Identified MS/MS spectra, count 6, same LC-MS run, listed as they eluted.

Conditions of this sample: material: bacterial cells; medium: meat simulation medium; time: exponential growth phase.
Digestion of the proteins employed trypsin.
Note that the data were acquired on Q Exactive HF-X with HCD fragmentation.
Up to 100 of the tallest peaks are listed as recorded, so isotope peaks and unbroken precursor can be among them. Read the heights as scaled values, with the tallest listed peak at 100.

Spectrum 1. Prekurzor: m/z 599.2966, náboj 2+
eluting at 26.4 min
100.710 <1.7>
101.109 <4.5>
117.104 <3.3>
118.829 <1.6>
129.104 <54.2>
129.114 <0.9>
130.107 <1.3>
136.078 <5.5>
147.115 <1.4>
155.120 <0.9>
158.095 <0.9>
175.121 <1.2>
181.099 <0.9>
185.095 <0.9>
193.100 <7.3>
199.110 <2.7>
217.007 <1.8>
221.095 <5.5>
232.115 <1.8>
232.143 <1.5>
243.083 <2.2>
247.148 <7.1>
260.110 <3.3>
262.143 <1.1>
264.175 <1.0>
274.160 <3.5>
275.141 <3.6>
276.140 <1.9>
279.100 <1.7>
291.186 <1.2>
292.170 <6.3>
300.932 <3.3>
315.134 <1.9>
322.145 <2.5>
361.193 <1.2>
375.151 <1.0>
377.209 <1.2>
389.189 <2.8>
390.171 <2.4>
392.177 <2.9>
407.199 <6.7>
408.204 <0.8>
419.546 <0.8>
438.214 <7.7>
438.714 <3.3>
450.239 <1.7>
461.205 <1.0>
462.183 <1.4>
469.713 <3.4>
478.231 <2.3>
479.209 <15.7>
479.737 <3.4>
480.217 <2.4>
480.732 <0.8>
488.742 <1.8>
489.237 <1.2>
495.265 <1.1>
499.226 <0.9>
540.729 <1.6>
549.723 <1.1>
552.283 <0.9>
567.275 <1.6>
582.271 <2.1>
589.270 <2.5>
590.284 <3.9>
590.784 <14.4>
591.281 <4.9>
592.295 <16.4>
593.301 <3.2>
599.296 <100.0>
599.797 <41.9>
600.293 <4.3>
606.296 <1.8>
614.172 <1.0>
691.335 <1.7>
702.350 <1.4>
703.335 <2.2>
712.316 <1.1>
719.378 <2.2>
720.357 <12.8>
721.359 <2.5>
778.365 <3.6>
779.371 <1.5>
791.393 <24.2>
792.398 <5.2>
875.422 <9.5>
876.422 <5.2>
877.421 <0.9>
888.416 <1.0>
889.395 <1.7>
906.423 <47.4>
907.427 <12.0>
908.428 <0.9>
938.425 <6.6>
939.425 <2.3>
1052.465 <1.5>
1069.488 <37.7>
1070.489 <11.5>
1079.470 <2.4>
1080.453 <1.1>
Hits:
1. KYDAQLSC(+57.02)GR: 0.99
Theoretical neutral mass: 1196.5608 Da
From protein: DNA topoisomerase 3 (topB, A0A1D2K9H7)
Observed mass: 1196.579 Da
Peak assignments: 599.296 precursor^2, 906.423 y8, 599.797 precursor^2 iso1, 1069.488 y9, 791.393 y7, 592.295 y5, 479.209 y4, 590.784 precursor-NH3^2, 720.357 y6, 907.427 y8 iso1, 1070.489 y9 iso1, 407.199 b3, 292.170 b2, 136.078 imm Y, 792.398 y7 iso1, 591.281 precursor-NH3^2 iso1, 101.109 a1, 600.293 precursor^2 iso2, 590.284 precursor-H2O^2, 275.141 b2-NH3, 274.160 b2-H2O, 593.301 y5 iso1, 392.177 y3, 389.189 b3-H2O, 589.270 b5-NH3, 721.359 y6 iso1, 480.217 y4 iso1, 390.171 b3-NH3, 478.231 b4, 719.378 b6, 703.335 y6-NH3, 315.134 int(DAQ), 606.296 b5, 889.395 y8-NH3, 279.100 int(YD), 450.239 a4, 1052.465 y9-NH3, 232.143 y2, 702.350 b6-NH3, 462.183 y4-NH3, 175.121 y1, 264.175 a2, 461.205 b4-NH3, 888.416 y8-H2O, 375.151 y3-NH3, 129.114 imm R, 908.428 y8 iso2, 158.095 y1-NH3, 408.204 b3 iso1

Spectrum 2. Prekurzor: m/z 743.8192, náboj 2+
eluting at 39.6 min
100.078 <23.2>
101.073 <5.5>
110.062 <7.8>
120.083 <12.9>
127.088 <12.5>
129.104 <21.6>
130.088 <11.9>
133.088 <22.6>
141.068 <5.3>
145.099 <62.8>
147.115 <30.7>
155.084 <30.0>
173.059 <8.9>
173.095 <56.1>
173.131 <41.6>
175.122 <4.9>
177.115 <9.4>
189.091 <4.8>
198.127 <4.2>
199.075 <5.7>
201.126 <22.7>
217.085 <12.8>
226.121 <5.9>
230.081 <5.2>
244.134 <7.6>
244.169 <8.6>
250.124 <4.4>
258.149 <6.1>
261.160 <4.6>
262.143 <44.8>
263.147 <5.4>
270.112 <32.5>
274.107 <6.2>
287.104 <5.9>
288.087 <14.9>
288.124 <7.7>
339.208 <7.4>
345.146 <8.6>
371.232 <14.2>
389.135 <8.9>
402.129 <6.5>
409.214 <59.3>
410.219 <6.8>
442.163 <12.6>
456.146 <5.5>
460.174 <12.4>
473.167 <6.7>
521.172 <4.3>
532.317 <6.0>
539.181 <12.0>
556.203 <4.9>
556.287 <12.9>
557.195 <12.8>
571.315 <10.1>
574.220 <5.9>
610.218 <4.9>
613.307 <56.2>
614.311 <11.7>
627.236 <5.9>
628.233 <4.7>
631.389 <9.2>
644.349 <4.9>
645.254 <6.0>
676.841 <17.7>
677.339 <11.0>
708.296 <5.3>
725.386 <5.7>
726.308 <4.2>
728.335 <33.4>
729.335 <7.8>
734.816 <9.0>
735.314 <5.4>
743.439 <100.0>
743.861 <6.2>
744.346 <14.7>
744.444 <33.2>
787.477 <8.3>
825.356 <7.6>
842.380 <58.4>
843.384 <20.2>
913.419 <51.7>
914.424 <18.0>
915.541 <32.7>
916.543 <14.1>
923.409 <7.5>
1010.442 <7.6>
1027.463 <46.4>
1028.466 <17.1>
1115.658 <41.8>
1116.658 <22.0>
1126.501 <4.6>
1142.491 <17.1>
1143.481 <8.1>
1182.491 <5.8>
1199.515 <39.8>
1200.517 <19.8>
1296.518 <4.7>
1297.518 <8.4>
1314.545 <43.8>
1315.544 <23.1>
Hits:
1. ATDGDNANDGFFDK: 0.99
Theoretical neutral mass: 1485.6008 Da
From protein: Chaperone protein DnaJ (dnaJ, A0A1D2LEQ7)
Observed mass: 1485.624 Da
Peak assignments: 145.099 a2, 409.214 y3, 842.380 y7, 613.307 y5, 173.095 b2, 913.419 y8, 1027.463 y9, 262.143 y2, 1314.545 y12, 1199.515 y11, 728.335 y6, 270.112 b3-H2O, 147.115 y1, 155.084 b2-H2O, 1315.544 y12 iso1, 129.104 y1-H2O, 843.384 y7 iso1, 1200.517 y11 iso1, 914.424 y8 iso1, 1142.491 y10, 1028.466 y9 iso1, 288.087 int(DGD), 120.083 imm F, 556.287 y4, 217.085 int(TD), 557.195 b6-NH3, 442.163 b5-H2O, 460.174 b5, 130.088 y1-NH3, 614.311 y5 iso1, 734.816 precursor-H2O^2, 389.135 int(TDGD), 173.059 int(DG), 345.146 b4, 1297.518 y12-NH3, 729.335 y6 iso1, 288.124 b3, 244.134 y2-H2O, 825.356 y7-NH3, 1010.442 y9-NH3, 410.219 y3 iso1, 402.129 int(DGDN), 274.107 int(TDG), 645.254 b7, 574.220 b6, 287.104 int(GDN), 1182.491 y11-NH3, 199.075 int(TD-H2O), 735.314 precursor-H2O^2 iso1, 263.147 y2 iso1, 708.296 y13^2, 230.081 int(DN), 556.203 b6-H2O, 189.091 int(TD-CO)

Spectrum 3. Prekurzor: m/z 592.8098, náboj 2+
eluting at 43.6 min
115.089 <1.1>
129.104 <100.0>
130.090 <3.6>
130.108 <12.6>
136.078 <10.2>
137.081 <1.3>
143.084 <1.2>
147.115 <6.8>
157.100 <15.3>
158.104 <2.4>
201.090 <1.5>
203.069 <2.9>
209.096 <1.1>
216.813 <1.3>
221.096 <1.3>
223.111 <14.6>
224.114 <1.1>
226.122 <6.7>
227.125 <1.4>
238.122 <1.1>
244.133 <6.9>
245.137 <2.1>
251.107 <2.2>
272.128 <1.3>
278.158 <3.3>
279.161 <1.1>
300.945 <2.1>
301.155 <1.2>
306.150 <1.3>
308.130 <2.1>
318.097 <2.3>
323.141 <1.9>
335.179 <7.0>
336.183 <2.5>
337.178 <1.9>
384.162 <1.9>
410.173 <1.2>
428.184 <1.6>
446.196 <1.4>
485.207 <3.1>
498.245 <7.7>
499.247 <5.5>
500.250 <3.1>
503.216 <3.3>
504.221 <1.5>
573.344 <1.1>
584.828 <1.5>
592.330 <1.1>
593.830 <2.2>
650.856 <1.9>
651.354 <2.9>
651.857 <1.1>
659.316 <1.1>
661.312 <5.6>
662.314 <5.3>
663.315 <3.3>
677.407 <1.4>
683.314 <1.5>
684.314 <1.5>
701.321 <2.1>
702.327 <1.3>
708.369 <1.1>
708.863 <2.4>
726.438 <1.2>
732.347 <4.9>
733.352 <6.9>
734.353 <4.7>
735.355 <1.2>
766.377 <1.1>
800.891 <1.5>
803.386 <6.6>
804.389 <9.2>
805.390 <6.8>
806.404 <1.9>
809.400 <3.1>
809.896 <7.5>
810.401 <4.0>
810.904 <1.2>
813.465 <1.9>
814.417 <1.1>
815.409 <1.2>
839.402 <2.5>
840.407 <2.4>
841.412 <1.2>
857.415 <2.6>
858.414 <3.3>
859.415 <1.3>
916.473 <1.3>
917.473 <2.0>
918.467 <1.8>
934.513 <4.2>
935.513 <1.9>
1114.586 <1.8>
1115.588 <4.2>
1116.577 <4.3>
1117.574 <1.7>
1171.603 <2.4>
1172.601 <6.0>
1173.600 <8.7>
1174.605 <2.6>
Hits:
1. SYGAEVNFAVK: 0.90
Theoretical neutral mass: 1183.5873 Da
From protein: Leucine--tRNA ligase (leuS, A0A2X0SDT2)
Observed mass: 1183.605 Da
Peak assignments: 129.104 y1-H2O, 223.111 a2, 130.108 y1-H2O iso1, 136.078 imm Y, 147.115 y1, 934.513 y9, 130.090 y1-NH3, 251.107 b2, 308.130 b3, 935.513 y9 iso1, 677.407 y6, 137.081 imm Y iso1, 224.114 a2 iso1
Likely interfering peptide: GVSDDKGPTIAAYYGMK (3+, m/z 591.63): 157.100 b2, 244.133 b3, 278.158 y2, 335.179 y3, 498.245 y4, 661.312 y5, 732.347 y6, 803.386 y7, 857.415 b9, 916.473 y8, 1171.603 y11

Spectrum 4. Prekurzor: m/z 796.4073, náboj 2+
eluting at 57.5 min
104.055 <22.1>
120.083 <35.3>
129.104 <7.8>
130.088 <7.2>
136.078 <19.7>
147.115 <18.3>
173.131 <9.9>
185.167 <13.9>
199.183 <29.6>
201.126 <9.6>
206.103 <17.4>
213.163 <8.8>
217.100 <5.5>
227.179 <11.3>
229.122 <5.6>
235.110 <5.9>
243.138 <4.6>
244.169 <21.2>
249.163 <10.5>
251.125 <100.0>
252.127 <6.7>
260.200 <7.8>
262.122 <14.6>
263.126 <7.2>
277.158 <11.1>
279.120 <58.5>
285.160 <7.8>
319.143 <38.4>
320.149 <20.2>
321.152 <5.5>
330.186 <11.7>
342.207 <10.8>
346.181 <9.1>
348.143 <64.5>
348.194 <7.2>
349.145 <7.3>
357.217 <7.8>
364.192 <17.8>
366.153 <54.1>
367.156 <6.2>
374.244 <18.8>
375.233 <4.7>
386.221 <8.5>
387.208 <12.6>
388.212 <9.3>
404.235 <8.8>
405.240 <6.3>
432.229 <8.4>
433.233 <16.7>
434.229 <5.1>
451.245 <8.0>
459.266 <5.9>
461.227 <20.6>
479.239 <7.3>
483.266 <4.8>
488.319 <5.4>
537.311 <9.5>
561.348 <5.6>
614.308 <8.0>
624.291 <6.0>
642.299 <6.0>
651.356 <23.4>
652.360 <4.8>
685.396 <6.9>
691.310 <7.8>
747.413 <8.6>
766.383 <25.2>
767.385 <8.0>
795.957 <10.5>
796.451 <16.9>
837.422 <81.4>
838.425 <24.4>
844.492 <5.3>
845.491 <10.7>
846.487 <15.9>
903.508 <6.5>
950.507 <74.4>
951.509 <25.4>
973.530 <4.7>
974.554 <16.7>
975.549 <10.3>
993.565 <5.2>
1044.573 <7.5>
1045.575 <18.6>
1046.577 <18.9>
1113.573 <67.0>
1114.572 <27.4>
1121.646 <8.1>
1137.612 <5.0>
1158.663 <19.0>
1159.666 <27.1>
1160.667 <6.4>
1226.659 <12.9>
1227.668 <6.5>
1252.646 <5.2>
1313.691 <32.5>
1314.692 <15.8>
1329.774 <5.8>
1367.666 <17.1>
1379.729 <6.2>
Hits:
1. MFSLYIADNYNLK: 0.99
Theoretical neutral mass: 1590.7752 Da
From protein: Alpha/beta hydrolase (BTBSAS_10145, A0A1D2K034)
Observed mass: 1590.800 Da
Peak assignments: 251.125 a2, 837.422 y7, 950.507 y8, 1113.573 y9, 348.143 b3-H2O, 279.120 b2, 366.153 b3, 120.083 imm F, 1313.691 y11, 1114.572 y9 iso1, 951.509 y8 iso1, 766.383 y6, 838.425 y7 iso1, 651.356 y5, 104.055 imm M, 461.227 b4-H2O, 136.078 imm Y, 374.244 y3, 147.115 y1, 364.192 int(SLY), 1314.692 y11 iso1, 1226.659 y10, 330.186 int(FSL-H2O), 277.158 int(LY), 249.163 int(LY-CO), 173.131 int(SL-CO), 201.126 int(SL), 537.311 y4, 346.181 int(SLY-H2O), 614.308 a5, 767.385 y6 iso1, 451.245 a4, 260.200 y2, 129.104 y1-H2O, 357.217 y3-NH3, 349.145 b3-H2O iso1, 479.239 b4, 348.194 int(FSL), 130.088 y1-NH3, 252.127 a2 iso1, 1227.668 y10 iso1, 367.156 b3 iso1, 624.291 b5-H2O, 642.299 b5, 235.110 int(FS), 217.100 int(FS-H2O), 652.360 y5 iso1
Likely interfering peptide: FNGILAEGAEVIEVK (2+, m/z 794.94): 262.122 b2, 319.143 b3, 432.229 b4, 844.492 y8, 973.530 y9, 1044.573 y10

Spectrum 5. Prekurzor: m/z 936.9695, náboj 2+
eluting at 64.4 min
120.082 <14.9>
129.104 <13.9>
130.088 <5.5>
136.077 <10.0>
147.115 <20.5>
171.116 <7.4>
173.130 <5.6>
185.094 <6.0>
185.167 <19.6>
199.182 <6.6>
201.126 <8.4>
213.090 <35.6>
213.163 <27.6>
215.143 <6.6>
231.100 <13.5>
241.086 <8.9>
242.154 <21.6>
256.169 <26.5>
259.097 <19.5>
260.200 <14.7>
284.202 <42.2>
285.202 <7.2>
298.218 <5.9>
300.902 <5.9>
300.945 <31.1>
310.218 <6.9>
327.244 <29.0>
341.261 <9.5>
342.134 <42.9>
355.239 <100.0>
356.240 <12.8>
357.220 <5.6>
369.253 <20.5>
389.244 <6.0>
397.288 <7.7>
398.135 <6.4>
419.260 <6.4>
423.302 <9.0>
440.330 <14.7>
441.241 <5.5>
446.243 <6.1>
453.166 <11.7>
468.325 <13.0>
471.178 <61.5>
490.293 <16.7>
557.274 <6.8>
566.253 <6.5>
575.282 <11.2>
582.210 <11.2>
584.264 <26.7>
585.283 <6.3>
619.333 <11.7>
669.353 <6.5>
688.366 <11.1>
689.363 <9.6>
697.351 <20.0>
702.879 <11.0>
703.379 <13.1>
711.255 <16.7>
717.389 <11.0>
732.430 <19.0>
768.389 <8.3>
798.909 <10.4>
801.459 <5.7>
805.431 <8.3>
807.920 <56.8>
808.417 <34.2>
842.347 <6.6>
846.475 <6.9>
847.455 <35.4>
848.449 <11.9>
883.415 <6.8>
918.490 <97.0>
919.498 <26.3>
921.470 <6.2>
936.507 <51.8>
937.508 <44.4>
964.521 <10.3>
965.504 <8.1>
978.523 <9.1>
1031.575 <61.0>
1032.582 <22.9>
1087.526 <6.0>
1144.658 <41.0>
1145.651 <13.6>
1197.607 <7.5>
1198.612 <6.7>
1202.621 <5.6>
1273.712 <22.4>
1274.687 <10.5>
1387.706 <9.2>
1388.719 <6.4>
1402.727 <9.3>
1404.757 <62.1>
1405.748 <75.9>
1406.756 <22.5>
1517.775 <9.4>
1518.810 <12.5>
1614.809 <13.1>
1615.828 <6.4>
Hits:
1. EEPDEELLADLETELK: 0.99
Theoretical neutral mass: 1871.8888 Da
From protein: Peptide chain release factor 2 (prfB, A0A291BYI4)
Observed mass: 1871.924 Da
Peak assignments: 918.490 y8, 471.178 b4, 1031.575 y9, 807.920 y14^2, 342.134 int(EPD), 1144.658 y10, 847.455 y7, 808.417 y14^2 iso1, 584.264 int(PDEEL), 919.498 y8 iso1, 1032.582 y9 iso1, 1273.712 y11, 147.115 y1, 697.351 int(PDEELL), 259.097 b2, 732.430 y6, 711.255 b6-H2O, 490.293 y4, 260.200 y2, 129.104 y1-H2O, 231.100 a2, 619.333 y5, 453.166 b4-H2O, 582.210 b5-H2O, 798.909 y14-H2O^2, 1517.775 y13, 241.086 b2-H2O, 842.347 b7, 389.244 y3, 298.218 int(LLA), 130.088 y1-NH3

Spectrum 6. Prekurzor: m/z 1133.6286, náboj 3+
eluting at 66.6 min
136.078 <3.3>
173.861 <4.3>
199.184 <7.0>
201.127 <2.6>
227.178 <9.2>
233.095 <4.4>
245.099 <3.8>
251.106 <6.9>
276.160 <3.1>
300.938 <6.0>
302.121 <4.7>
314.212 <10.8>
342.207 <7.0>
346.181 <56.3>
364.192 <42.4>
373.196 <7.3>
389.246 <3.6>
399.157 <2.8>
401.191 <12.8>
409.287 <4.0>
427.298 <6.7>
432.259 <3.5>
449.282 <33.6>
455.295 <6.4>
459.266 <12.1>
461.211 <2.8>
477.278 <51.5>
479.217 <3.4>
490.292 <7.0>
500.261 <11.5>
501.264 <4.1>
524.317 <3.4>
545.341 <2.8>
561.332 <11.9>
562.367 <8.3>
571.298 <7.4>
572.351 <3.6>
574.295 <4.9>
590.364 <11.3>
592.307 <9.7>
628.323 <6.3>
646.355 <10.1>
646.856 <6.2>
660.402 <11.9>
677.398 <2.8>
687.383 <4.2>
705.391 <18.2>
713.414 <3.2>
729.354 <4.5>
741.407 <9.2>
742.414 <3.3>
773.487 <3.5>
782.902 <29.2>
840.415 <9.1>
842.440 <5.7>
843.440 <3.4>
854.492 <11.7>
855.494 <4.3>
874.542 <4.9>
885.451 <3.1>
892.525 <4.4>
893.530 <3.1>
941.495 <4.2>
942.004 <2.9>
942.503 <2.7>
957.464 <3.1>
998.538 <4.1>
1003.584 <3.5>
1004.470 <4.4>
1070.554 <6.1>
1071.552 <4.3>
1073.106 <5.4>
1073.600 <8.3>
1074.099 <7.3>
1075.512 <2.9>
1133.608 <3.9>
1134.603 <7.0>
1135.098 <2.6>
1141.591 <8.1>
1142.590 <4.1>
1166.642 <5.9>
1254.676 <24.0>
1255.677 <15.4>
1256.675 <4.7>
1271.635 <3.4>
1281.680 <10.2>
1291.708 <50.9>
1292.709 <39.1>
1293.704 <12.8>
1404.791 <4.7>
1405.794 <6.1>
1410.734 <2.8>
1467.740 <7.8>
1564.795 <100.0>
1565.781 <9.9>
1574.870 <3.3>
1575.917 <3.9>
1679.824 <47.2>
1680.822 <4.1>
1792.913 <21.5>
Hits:
1. DEENKIIDIAIPM(+15.99)GVVAGLIPSTNPTSTVIFK: 0.90
Theoretical neutral mass: 3397.8055 Da
From protein: Acetaldehyde dehydrogenase (BTBSAS_20015, A0A1D2LUF8)
Observed mass: 3397.864 Da
Peak assignments: 1291.708 y12, 1292.709 y12 iso1, 1254.676 b11, 1255.677 b11 iso1, 1293.704 y12 iso2, 590.364 y5-NH3, 646.355 y12^2, 1073.600 y21^2 iso1, 1141.591 b10, 571.298 b10^2, 1074.099 y21^2 iso2, 646.856 y12^2 iso1, 1070.554 b9, 1405.794 y13 iso1, 842.440 b7, 1073.106 y21^2, 1404.791 y13, 1256.675 b11 iso2, 729.354 b6, 892.525 y8, 1071.552 b9 iso1, 941.495 b18^2, 1142.590 b10 iso1, 843.440 b7 iso1, 957.464 b8, 893.530 y8 iso1, 942.004 b18^2 iso1, 677.398 y6-NH3, 942.503 b18^2 iso2